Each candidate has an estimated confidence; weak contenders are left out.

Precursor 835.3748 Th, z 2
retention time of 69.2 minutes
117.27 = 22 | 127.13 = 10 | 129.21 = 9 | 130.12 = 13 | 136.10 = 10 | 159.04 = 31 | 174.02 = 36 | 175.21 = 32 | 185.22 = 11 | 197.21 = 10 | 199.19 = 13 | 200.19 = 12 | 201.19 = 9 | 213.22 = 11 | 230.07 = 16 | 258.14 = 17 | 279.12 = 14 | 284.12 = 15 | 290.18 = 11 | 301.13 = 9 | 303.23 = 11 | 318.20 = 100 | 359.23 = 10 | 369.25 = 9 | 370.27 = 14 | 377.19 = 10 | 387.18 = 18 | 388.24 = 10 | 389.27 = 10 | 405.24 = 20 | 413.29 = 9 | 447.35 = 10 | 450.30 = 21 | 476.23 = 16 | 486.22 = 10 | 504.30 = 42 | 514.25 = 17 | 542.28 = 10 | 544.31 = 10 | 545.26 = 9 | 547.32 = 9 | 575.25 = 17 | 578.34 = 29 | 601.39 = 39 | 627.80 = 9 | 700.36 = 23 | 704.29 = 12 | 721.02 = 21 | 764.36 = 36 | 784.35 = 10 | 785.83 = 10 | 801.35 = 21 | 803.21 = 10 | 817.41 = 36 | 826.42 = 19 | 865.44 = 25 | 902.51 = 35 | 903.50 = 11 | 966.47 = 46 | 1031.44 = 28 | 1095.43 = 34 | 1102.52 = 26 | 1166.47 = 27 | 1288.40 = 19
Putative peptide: VW(+31.99)WAETTWQM(+15.99)QR (fairly high)
Modifications: dioxidation on W2 and oxidation on M10; Share of listed intensity explained: 44%; Measured neutral mass: 1668.735 Da; Residues the ladder does not order: none
Ion assignments: y1+ 175.21 | y2+ 303.23 | y3+ 450.30 | y4+ 578.34 | y5+ 764.36 | y6+ 865.44 | y7+ 966.47 | y8+ 1095.43 | y9+ 1166.47 | y11++ 785.83 | b2+ 318.20 | b3+ 504.30 | b4+ 575.25 | b5+ 704.29 | b3-H2O+ 486.22 | a2+ 290.18 | a3+ 476.23 | a4+ 547.32 | p-H2O++ 826.42 | immonium W 159.04

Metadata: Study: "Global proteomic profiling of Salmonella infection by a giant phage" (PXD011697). The sample: organism: Salmonella enterica serovar Typhimurium; material: cells; medium: M9CA medium with glucose. The proteins had been digested by trypsin. Spectra from Orbitrap Fusion Lumos. MS2 resolution: low (0.5 m/z tolerance).